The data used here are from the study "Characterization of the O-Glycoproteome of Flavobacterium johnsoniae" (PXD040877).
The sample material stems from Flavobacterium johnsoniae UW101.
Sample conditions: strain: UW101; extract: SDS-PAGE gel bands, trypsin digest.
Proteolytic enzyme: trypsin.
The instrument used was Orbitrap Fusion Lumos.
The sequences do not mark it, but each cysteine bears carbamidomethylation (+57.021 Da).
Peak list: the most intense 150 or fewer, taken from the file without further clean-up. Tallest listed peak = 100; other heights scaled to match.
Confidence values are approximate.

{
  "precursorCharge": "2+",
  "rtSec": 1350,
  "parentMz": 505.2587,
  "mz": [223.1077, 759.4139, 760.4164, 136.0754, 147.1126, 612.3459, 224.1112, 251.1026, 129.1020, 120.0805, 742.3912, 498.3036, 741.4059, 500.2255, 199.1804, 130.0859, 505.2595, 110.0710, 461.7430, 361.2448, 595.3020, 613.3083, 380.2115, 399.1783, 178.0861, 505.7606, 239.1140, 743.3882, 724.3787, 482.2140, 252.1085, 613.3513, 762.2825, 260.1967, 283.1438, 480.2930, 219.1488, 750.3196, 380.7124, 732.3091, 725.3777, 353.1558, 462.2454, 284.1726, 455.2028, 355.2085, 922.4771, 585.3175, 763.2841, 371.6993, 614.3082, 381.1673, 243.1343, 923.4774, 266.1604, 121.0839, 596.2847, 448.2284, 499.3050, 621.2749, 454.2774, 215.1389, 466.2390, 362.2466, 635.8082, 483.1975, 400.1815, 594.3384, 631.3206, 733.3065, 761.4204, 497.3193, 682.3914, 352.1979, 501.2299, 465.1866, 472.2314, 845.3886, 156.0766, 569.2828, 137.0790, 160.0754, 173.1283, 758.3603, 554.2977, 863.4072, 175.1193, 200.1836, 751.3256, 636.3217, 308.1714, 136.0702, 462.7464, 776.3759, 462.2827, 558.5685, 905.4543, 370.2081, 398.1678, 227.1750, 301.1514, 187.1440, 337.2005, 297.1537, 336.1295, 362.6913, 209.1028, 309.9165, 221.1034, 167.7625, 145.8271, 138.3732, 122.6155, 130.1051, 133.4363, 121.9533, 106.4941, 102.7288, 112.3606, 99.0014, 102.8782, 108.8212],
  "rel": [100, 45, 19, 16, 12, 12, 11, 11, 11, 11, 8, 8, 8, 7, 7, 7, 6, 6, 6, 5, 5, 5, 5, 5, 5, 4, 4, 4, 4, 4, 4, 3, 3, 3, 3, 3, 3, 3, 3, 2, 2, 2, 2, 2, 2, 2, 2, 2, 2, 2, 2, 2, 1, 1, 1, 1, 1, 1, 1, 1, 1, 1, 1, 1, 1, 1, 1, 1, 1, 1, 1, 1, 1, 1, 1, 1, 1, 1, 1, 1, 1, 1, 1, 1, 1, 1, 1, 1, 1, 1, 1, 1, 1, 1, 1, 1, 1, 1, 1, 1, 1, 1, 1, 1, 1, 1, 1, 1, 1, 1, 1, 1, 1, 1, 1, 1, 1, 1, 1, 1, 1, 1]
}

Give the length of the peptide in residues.
Length: 8 residues.

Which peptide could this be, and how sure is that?
SYFNHTLK
Posterior probability: 99%

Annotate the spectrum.
y1 147.1126; y2 260.1967; y3 361.2448; y4 498.3036; y5 612.3459; y6 759.4139; y6++ 380.2115; y7 922.4771; y7++ 461.7430; b2 251.1026; b3 398.1678; b6 750.3196; b7 863.4072; y1-H2O 129.1020; y1-NH3 130.0859; y4-H2O 480.2930; y5-H2O 594.3384; y6-H2O 741.4059; y6-NH3 742.3912; y6-NH3++ 371.6993; y7-NH3 905.4543; b6-H2O 732.3091; b7-H2O 845.3886; a2 223.1077; prec++ 505.2595; int TL-CO 187.1440; int TL 215.1389; int HT-H2O 221.1034; int HT 239.1140; int NH 252.1085; int HTL 352.1979; int NHT 353.1558; int FNH 399.1783; int NHTL 466.2390; int FNHT 500.2255; imm. H 110.0710; imm. F 120.0805; imm. Y 136.0754; imm. F isotope 121.0839; y1-H2O isotope 130.1051; imm. Y isotope 137.0790; a2 isotope 224.1112; y3 isotope 362.2466; y6++ isotope 380.7124; int FNH isotope 400.1815; y7++ isotope 462.2454; y7++ 2nd isotope 462.7464; y4 isotope 499.3050; int FNHT isotope 501.2299; prec++ isotope 505.7606; y5 isotope 613.3513; b6-H2O isotope 733.3065; y6-NH3 isotope 743.3882; b6 isotope 751.3256; y6 isotope 760.4164; y6 2nd isotope 761.4204; y7 isotope 923.4774

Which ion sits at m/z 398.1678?
That's b3 at m/z 398.1678, in other words the first 3 residues (SYF), charge 1+.

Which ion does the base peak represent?
What appears at m/z 223.1077 is a2, namely the first 2 residues (SY), charge 1+, minus CO.